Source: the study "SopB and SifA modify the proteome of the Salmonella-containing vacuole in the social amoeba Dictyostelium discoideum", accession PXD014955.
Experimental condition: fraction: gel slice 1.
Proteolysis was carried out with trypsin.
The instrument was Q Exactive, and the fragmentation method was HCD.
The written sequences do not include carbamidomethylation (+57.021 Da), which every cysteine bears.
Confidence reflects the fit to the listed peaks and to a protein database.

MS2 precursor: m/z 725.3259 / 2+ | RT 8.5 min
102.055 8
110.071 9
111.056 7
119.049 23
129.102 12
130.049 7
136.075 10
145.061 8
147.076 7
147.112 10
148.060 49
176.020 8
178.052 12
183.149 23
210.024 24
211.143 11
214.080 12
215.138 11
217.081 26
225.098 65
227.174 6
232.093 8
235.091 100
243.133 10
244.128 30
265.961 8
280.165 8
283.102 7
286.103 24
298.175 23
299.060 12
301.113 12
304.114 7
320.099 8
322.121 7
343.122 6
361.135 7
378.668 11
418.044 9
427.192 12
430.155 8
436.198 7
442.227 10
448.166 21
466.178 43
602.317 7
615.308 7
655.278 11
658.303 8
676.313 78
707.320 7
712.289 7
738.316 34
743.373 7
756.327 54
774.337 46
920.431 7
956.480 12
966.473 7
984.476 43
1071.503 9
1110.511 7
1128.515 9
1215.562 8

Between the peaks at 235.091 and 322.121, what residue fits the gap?
The match is serine (S): gap 87.030, residue mass 87.032.

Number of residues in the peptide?
Length: 14 residues.

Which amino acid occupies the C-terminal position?
Glutamate, i.e. E.

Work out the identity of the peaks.
148.06 y1, 235.09 y2, 322.12 y3, 466.18 y5, 676.31 y7, 225.10 b2, 774.34 b7, 436.20 b8++, 984.48 b9, 1071.50 b10, 1128.52 b11, 1215.56 b12, 130.05 y1-H2O, 217.08 y2-H2O, 304.11 y3-H2O, 361.14 y4-H2O, 448.17 y5-H2O, 658.30 y7-H2O, 655.28 b6-H2O, 756.33 b7-H2O, 378.67 b7-H2O++, 427.19 b8-H2O++, 966.47 b9-H2O, 1110.51 b11-H2O, 956.48 a9, 145.06 int SG, 183.15 int PI-CO, 211.14 int PI, 214.08 int SGS-H2O, 232.09 int SGS, 280.17 int PIS-H2O, 298.18 int PIS, 442.23 int PISGS, 102.06 imm E, 110.07 imm H, 136.08 imm Y

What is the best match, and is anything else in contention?
HSPYSTTPISGSSE (very high)

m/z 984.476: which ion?
It is b9 at m/z 984.476: the first 9 residues (HSPYSTTPI), charge 1+.

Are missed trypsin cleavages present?
Missed sites: 0.

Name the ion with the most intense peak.
m/z 235.091 = y2; the last 2 residues (SE), charge 1+.

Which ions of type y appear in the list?
y1, y2, y3, y5 and y7.